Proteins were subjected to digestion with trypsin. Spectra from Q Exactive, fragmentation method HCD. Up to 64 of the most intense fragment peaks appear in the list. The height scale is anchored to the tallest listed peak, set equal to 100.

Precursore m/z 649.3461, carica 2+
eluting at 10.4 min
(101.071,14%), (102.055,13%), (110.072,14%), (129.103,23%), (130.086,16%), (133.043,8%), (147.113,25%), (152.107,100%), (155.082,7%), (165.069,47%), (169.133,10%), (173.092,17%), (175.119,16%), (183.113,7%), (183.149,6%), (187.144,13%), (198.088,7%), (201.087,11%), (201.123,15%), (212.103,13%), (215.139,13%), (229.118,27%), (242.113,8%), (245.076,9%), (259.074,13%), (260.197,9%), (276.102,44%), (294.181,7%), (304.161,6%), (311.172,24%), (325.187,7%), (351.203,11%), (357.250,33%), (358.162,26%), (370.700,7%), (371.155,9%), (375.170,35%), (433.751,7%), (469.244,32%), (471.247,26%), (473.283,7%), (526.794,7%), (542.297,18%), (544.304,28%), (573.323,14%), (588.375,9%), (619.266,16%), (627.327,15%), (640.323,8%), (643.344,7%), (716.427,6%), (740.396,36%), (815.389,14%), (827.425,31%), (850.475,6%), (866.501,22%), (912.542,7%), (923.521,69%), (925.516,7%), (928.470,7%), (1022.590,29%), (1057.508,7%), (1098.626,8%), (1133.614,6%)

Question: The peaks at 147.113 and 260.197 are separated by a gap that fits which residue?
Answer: The observed gap, 113.084, agrees with the residue mass of leucine or isoleucine (L/I), 113.084.

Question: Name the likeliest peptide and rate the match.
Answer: {"M(ox)QVGPK(cr)SEPIK": "near certain"}

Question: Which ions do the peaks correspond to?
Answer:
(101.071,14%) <imm. Q>, (102.055,13%) <imm. E>, (110.072,14%) <none>, (129.103,23%) <y1-H2O>, (130.086,16%) <y1-NH3>, (133.043,8%) <none>, (147.113,25%) <y1>, (152.107,100%) <none>, (155.082,7%) <none>, (165.069,47%) <none>, (169.133,10%) <none>, (173.092,17%) <none>, (175.119,16%) <none>, (183.113,7%) <none>, (183.149,6%) <none>, (187.144,13%) <none>, (198.088,7%) <none>, (201.087,11%) <none>, (201.123,15%) <none>, (212.103,13%) <b2-CH4SO>, (215.139,13%) <none>, (229.118,27%) <none>, (242.113,8%) <none>, (245.076,9%) <none>, (259.074,13%) <b2-NH3>, (260.197,9%) <y2>, (276.102,44%) <b2>, (294.181,7%) <none>, (304.161,6%) <none>, (311.172,24%) <b3-CH4SO>, (325.187,7%) <none>, (351.203,11%) <internal GPK(cr)>, (357.250,33%) <y3>, (358.162,26%) <none>, (370.700,7%) <none>, (371.155,9%) <none>, (375.170,35%) <b3>, (433.751,7%) <y7 2+>, (469.244,32%) <none>, (471.247,26%) <none>, (473.283,7%) <none>, (526.794,7%) <none>, (542.297,18%) <none>, (544.304,28%) <none>, (573.323,14%) <y5>, (588.375,9%) <none>, (619.266,16%) <none>, (627.327,15%) <none>, (640.323,8%) <none>, (643.344,7%) <none>, (716.427,6%) <none>, (740.396,36%) <none>, (815.389,14%) <none>, (827.425,31%) <none>, (850.475,6%) <none>, (866.501,22%) <y7>, (912.542,7%) <none>, (923.521,69%) <y8>, (925.516,7%) <none>, (928.470,7%) <none>, (1022.590,29%) <y9>, (1057.508,7%) <none>, (1098.626,8%) <none>, (1133.614,6%) <y10-NH3>

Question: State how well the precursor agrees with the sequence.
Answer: Error +2.2 ppm vs. calculated m/z 649.3447.